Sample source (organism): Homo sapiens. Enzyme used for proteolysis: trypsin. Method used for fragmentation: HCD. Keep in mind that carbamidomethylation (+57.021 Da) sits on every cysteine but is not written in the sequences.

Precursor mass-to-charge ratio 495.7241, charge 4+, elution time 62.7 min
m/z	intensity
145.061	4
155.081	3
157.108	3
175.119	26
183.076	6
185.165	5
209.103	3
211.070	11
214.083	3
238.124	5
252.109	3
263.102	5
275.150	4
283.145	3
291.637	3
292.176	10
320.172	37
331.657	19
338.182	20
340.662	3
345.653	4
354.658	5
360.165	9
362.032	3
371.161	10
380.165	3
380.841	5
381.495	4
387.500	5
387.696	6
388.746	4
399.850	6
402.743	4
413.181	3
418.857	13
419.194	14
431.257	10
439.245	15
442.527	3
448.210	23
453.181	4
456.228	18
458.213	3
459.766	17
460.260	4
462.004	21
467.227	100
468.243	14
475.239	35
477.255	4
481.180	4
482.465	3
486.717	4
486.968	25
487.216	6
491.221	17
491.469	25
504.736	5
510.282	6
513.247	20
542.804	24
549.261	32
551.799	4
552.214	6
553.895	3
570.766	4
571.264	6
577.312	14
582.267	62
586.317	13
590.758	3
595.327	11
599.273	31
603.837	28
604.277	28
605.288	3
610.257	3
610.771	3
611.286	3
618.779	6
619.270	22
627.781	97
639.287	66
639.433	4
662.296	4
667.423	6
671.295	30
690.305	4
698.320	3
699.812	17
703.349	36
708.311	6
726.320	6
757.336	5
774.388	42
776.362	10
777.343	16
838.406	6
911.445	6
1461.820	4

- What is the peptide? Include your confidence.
  RYFDGSGGN[+0.9840]NHAVEHYR (95%)

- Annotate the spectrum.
  145.061 = internal GS, 157.108 = y1-H2O, 175.119 = y1, 209.103 = internal HA, 238.124 = y3++, 252.109 = internal NH, 263.102 = internal FD, 291.637 = b4++, 292.176 = a2, 320.172 = b2, 338.182 = y2, 354.658 = b6-H2O++, 380.841 = y9+++, 387.696 = y6++, 399.850 = y10+++, 418.857 = y11+++, 419.194 = y11+++ iso1, 439.245 = a3, 456.228 = y7++, 458.213 = y3-NH3, 475.239 = y3, 491.221 = prec-H2O++++, 491.469 = prec-NH3++++, 504.736 = y8-NH3++, 513.247 = y8++, 570.766 = y9++, 582.267 = b4, 590.758 = y10-NH3++, 599.273 = y10++, 604.277 = y4, 618.779 = y11-H2O++, 619.270 = y11-NH3++, 627.781 = y11++, 639.287 = b5, 662.296 = y12-H2O++, 671.295 = y12++, 698.320 = a6, 699.812 = y13++, 703.349 = y5, 708.311 = b6-H2O, 726.320 = b6, 774.388 = y6, 911.445 = y7

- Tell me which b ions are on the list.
  b2, b4, b5 and b6.

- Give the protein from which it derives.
  Ubiquitin carboxyl-terminal hydrolase 5 (USP5, P45974), residues 222 to 238.